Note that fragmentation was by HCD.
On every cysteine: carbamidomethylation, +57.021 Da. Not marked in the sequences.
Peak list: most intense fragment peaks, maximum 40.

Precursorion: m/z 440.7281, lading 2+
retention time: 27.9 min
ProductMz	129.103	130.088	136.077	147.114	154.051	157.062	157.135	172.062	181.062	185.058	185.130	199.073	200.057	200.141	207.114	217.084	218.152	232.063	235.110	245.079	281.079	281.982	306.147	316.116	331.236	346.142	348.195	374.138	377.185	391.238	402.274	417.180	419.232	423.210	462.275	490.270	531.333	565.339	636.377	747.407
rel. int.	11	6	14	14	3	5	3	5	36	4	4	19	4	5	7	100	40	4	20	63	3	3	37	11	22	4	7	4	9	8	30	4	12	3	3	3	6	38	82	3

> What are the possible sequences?
DEAYAIAK
Confidence in the match: 0.99

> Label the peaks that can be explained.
{"y1": 147.114, "y2": 218.152, "y3": 331.236, "y4": 402.274, "y5": 565.339, "y6": 636.377, "b2": 245.079, "b3": 316.116, "y1-18": 129.103, "y1-17": 130.088, "y2-18": 200.141, "y7-18": 747.407, "a2": 217.084, "internal AI-28": 157.135, "internal AI": 185.130, "internal AY-28": 207.114, "internal AY": 235.110, "internal AYA": 306.147, "internal YAI": 348.195, "internal AYAI": 419.232, "Y immonium": 136.077}

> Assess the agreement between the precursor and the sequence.
Theoretical m/z = 440.7242, thus error = +8.9 ppm.

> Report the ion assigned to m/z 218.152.
You are looking at y2 at m/z 218.152, which corresponds to the last 2 residues (AK), charge 1+.

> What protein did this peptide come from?
Succinate--CoA ligase [ADP-forming] subunit beta, mitochondrial (SUCLA2, Q9P2R7), residues 81 to 88.

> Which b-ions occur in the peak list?
b2 and b3.